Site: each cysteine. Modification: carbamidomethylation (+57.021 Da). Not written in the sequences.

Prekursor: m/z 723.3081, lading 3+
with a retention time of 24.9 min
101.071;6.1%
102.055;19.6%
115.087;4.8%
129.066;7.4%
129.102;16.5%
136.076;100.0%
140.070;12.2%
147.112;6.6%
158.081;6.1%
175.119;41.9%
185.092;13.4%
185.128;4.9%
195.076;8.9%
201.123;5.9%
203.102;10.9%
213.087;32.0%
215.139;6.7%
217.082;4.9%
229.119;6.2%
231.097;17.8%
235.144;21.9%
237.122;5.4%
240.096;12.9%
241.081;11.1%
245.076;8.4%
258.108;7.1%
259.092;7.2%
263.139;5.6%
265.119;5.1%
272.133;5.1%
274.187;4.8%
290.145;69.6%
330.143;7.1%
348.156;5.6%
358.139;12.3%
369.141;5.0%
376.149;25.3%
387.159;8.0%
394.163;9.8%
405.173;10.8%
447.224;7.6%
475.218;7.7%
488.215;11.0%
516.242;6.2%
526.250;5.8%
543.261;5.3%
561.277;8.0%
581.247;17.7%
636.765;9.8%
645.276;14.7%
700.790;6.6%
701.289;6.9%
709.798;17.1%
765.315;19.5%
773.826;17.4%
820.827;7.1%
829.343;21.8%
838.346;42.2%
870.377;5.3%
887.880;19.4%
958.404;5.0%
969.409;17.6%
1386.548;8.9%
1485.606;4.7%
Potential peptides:
1. ETYVEQEQGENANDRN(deam)DR (almost certain)
Error: -1.2 ppm; Share of listed intensity explained: 78%; From protein: Exosome complex exonuclease RRP44 (DIS3, Q9Y2L1); Location: 130-147; Order not shown by the fragments: E1-T2, G9-E10, N11-D14
Assigned peaks: y1 at 175.119, y2 at 290.145, y3 at 405.173, y4 at 561.277, y8(2+) at 488.215, y10(2+) at 581.247, y11(2+) at 645.276, y12(2+) at 709.798, y13(2+) at 773.826, y14(2+) at 838.346, y15(2+) at 887.880, y16(2+) at 969.409, b2 at 231.097, b3 at 394.163, y2-H2O at 272.133, y3-H2O at 387.159, y4-H2O at 543.261, y5-NH3(2+) at 330.143, y8-NH3 at 958.404, y11-NH3(2+) at 636.765, y12-H2O(2+) at 700.790, y12-NH3(2+) at 701.289, y13-NH3(2+) at 765.315, y14-H2O(2+) at 829.343, b2-H2O at 213.087, b3-H2O at 376.149, b4-H2O at 475.218, a1 at 102.055, a2 at 203.102, internal VE-CO at 201.123, internal VE at 229.119, internal YV-CO at 235.144, internal TY-CO at 237.122, internal EQ-H2O at 240.096, internal EQ at 258.108, internal YV at 263.139, internal TY at 265.119, immonium Q at 101.071, immonium Y at 136.076

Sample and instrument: Sample source (organism): Homo sapiens. enzyme=trypsin. Fragmentation = HCD.